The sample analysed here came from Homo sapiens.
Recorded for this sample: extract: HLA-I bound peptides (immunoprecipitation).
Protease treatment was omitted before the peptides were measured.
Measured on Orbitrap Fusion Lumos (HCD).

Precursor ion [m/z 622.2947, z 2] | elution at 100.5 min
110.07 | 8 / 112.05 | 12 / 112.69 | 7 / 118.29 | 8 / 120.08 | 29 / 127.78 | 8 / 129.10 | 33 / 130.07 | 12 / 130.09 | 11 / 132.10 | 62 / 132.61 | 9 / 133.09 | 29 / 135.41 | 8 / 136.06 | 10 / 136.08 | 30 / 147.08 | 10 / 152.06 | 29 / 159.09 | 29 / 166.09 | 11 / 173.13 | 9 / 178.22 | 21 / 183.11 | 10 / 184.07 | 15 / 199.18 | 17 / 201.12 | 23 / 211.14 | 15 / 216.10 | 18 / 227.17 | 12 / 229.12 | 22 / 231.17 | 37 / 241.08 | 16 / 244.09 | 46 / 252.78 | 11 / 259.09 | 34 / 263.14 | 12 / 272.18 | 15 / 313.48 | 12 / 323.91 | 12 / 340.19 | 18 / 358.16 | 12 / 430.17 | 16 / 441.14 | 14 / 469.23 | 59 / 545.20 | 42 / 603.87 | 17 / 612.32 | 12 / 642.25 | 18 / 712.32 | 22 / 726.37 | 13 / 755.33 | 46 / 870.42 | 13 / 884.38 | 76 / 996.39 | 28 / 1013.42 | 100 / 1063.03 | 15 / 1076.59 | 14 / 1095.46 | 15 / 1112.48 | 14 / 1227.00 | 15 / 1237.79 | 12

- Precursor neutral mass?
  1242.575 Da, obtained as 2 × (m/z − 1.00728).

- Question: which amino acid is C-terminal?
  Leucine or isoleucine, written L/I.

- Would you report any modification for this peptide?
  No modification to report.

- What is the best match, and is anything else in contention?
  NEWDPLEEVI (confidence 0.99)

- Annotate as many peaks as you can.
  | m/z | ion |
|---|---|
| 132.10 | y1 |
| 159.09 | imm. W |
| 201.12 | internal-EV-CO |
| 211.14 | internal-PL |
| 216.10 | a2 |
| 229.12 | internal-EV |
| 231.17 | y2 |
| 241.08 | internal-EE-H2O |
| 244.09 | b2 |
| 259.09 | internal-EE |
| 340.19 | internal-PLE |
| 358.16 | internal-EEV |
| 430.17 | b3 |
| 469.23 | internal-PLEE |
| 545.20 | b4 |
| 642.25 | b5 |
| 755.33 | b6 |
| 884.38 | b7 |
| 996.39 | b8-NH3 |
| 1013.42 | b8 |
| 1095.46 | b9-NH3 |
| 1112.48 | b9 |